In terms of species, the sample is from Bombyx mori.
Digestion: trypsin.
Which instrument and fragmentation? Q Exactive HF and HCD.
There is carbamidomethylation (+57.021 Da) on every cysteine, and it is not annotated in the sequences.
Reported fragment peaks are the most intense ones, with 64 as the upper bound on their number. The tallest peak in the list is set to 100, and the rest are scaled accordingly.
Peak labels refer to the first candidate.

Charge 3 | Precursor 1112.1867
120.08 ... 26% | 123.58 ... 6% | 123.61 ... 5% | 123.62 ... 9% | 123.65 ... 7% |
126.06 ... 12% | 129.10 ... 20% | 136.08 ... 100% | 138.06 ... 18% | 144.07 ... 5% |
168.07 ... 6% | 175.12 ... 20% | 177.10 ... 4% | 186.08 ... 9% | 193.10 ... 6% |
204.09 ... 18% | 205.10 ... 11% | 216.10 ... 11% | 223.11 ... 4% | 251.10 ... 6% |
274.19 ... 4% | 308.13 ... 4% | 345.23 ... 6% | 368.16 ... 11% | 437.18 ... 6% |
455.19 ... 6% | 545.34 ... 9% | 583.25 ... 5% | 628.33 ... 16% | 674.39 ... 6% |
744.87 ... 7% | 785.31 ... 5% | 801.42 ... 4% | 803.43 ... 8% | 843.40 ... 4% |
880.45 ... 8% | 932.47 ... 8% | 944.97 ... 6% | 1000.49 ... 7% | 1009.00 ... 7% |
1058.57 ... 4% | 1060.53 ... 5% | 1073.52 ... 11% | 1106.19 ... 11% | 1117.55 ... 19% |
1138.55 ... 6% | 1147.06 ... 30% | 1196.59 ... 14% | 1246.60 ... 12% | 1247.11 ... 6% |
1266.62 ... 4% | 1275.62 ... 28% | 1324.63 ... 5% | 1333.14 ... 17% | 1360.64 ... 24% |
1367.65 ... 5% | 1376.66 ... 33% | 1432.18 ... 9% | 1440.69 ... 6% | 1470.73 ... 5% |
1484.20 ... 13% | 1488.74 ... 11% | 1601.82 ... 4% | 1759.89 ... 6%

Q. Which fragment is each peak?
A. 120.08 = imm F | 136.08 = imm Y | 175.12 = y1 | 177.10 = a2 | 205.10 = b2 | 216.10 = int. SQ | 223.11 = int. YS-CO | 251.10 = int. YS | 274.19 = y2 | 308.13 = int. GYS | 345.23 = y3 | 368.16 = b3 | 437.18 = b4-H2O | 455.19 = b4 | 545.34 = y5 | 583.25 = b5 | 674.39 = y6 | 744.87 = y13^2 | 785.31 = b7 | 801.42 = y14^2 | 803.43 = y7 | 880.45 = y16^2 | 932.47 = y8 | 944.97 = y17^2 | 1000.49 = y18-NH3^2 | 1009.00 = y18^2 | 1060.53 = y9 | 1073.52 = y19^2 | 1106.19 = precursor-H2O^3 | 1117.55 = y10 | 1138.55 = y20-NH3^2 | 1147.06 = y20^2 | 1196.59 = y21^2 | 1246.60 = y11 | 1247.11 = y22^2 | 1266.62 = y23-H2O^2 | 1275.62 = y23^2 | 1324.63 = y24-NH3^2 | 1333.14 = y24^2 | 1360.64 = y12 | 1367.65 = y25-H2O^2 | 1376.66 = y25^2 | 1432.18 = y26-NH3^2 | 1440.69 = y26^2 | 1470.73 = y13-H2O | 1484.20 = y27^2 | 1488.74 = y13 | 1601.82 = y14 | 1759.89 = y16

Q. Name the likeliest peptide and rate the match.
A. FGYSQSDGTVFEQEGTLKNEGQEEESLAVR
Estimated confidence: almost certain

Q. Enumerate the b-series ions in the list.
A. b2, b3, b4, b5 and b7.

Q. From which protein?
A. Putative cuticle protein (BmorCPR28, C0H6L9), residues 39 to 68.

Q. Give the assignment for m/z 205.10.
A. The peak at m/z 205.10 is b2: the first 2 residues (FG), charge 1+.

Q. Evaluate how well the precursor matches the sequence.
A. The calculated value is m/z 1112.1831, and the resulting error is +3.3 ppm.